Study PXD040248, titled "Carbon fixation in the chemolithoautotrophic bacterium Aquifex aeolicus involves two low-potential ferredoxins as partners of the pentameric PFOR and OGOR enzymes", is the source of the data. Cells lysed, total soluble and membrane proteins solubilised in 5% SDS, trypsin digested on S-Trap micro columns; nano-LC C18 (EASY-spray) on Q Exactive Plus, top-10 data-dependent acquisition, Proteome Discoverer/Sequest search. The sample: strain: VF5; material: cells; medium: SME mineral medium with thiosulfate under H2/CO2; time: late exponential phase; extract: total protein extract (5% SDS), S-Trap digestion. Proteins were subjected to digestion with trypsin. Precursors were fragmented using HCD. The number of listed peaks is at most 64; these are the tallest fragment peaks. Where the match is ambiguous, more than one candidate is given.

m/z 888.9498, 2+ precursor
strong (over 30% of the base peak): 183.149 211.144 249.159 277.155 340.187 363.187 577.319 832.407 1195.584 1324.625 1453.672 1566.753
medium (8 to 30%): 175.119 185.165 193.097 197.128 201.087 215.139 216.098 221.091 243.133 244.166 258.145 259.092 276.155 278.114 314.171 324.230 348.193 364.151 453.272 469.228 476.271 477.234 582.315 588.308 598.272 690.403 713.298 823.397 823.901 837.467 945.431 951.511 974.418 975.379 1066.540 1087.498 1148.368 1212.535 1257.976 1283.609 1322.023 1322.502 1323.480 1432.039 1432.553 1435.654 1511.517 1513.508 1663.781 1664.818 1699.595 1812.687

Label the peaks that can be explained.
276.155 y2+ +EK; 363.187 y3+ +S; 476.271 y4+ +L; 577.319 y5+ +T; 690.403 y6+ +L; 837.467 y7+ +F; 951.511 y8+ +N; 1066.540 y9+ +D; 1195.584 y10+ +E; 1324.625 y11+ +E; 1453.672 y12+ +E; 1566.753 y13+ +I; 832.407 y14++ +P; 211.144 b2+ +IP; 324.230 b3+ +I; 453.272 b4+ +E; 582.315 b5+ +E; 1087.498 b9+; 258.145 y2-H2O+; 1435.654 y12-H2O+; 823.397 y14-H2O++; 823.901 y14-NH3++; 1283.609 b11-H2O+; 183.149 a2+; 197.128 internal LT-H2O; 215.139 internal LT; 243.133 internal IE; 259.092 internal EE; 340.187 internal PIE; 469.228 internal PIEE; 598.272 internal PIEEE; 713.298 internal PIEEED

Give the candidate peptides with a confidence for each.
IPIEEEDNFLTLSEK
Reliability: very strong
Not ruled out: none

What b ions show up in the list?
b2, b3, b4, b5 and b9.

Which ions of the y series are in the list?
y2, y3, y4, y5, y6, y7, y8, y9, y10, y11, y12, y13 and y14.

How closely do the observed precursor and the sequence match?
Computed m/z 888.9487, giving +1.2 ppm error.